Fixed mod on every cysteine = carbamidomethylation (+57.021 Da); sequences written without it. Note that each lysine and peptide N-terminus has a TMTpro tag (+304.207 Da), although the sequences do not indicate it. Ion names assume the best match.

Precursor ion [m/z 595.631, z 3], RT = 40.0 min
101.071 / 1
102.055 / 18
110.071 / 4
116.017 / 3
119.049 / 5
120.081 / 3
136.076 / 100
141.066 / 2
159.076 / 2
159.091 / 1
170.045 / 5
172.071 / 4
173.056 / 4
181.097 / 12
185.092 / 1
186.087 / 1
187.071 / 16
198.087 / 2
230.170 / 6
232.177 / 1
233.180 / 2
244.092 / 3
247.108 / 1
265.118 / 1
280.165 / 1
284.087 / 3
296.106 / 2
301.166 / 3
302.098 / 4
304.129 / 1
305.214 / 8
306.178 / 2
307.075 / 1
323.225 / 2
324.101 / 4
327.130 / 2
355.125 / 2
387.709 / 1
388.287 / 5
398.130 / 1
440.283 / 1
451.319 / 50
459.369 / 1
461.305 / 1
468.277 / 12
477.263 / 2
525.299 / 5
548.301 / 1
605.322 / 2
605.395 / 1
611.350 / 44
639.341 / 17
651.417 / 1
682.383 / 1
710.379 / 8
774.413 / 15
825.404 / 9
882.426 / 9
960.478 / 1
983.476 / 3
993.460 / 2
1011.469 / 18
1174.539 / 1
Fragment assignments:
136.076 → Imm-Y
451.319 → y1
611.350 → y2
102.055 → Imm-E
1011.469 → b7
639.341 → b3
187.071 → int. AD
774.413 → y3
468.277 → b1
825.404 → b5
882.426 → b6
710.379 → b4
305.214 → whole tag
525.299 → b2
302.098 → int. DGE
324.101 → int. YC
172.071 → int. GN
173.056 → int. DG
284.087 → int. DGE-18
244.092 → int. ADG
983.476 → a7
993.460 → b7-18
306.178 → y2^2
159.076 → int. AD-28
296.106 → int. YC-28
682.383 → a4
960.478 → y5
1174.539 → b8
440.283 → a1
387.709 → y3^2
186.087 → int. NA
Candidate peptides: {"YGNADGEYCK": 0.99}
Calculated mass: 1783.8696 Da
Matched intensity: 82%
Bonds covered: 9 of 9
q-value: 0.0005
Protein: 72 kDa type IV collagenase (MMP2, P08253)
Residues: 225-234
Organism: Homo sapiens
Neutral mass: 1783.871 Da

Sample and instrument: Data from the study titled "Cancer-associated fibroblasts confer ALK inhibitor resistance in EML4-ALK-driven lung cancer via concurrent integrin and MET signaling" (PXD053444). The sample was taken from Homo sapiens. Sample conditions: run type: fraction series; extract: whole proteome (no phospho-enrichment); tmt channels: vehicle (DMSO) or ALK inhibitor (AL1), monoculture or coculture with fibroblasts, 4 replicates each; fraction: 11. The proteins were cleaved with trypsin. Fragment spectra were generated by HCD and measured on Q Exactive.